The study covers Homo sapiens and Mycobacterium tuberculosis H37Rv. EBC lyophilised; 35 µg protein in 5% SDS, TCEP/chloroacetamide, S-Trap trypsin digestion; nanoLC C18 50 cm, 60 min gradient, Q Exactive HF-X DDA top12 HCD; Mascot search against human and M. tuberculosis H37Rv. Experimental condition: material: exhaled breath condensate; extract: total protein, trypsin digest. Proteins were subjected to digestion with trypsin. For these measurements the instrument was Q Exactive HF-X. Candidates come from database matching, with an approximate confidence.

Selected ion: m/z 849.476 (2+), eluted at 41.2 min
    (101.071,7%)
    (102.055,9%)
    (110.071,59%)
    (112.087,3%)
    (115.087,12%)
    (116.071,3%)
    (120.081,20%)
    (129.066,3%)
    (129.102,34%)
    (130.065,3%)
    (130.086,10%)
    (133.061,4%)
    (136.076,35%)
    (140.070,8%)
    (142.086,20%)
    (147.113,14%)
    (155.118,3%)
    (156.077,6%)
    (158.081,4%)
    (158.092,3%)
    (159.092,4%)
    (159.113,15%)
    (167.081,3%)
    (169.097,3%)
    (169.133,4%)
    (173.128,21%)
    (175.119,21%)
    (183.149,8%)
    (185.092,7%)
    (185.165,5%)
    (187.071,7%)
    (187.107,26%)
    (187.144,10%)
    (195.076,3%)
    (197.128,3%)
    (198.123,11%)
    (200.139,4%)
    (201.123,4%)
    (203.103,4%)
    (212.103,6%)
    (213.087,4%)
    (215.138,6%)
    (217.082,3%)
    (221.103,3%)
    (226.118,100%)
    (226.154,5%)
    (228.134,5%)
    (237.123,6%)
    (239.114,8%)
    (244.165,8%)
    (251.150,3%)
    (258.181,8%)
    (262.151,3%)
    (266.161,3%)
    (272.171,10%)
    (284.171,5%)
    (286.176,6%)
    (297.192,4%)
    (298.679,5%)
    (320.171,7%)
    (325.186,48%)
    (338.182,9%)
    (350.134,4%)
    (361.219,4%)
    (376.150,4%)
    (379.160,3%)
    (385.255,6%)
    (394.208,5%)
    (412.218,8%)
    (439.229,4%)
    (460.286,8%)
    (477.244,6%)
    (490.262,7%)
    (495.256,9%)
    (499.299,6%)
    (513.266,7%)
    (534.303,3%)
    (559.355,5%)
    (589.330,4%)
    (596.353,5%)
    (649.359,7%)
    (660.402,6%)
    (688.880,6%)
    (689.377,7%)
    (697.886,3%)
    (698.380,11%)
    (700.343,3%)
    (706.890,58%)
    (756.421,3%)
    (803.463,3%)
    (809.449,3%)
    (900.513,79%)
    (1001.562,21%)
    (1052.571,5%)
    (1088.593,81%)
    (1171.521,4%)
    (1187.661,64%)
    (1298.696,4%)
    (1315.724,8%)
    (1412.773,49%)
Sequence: K[Carboxymethyl]VPQVSTPTLVEVSR [75%]
Observed mass: 1696.937 Da
Interpreted peaks: 1088.593 (y10); 900.513 (y8); 1187.661 (y11); 706.890 (y13^2); 1412.773 (y13); 325.186 (int VPQ); 1001.562 (y9); 175.119 (y1); 159.113 (a1); 698.380 (y13-NH3^2); 102.055 (E immonium); 258.181 (a2); 412.218 (int PQVS); 1315.724 (y12); 101.071 (Q immonium); 513.266 (int PQVST); 490.262 (y4); 649.359 (y12-H2O^2); 286.176 (b2); 1298.696 (y12-NH3); 589.330 (y5); 361.219 (y3); 158.092 (y1-NH3); 697.886 (y13-H2O^2); 803.463 (y7); 756.421 (y14^2); 262.151 (y2); 112.087 (R-NH3 immonium)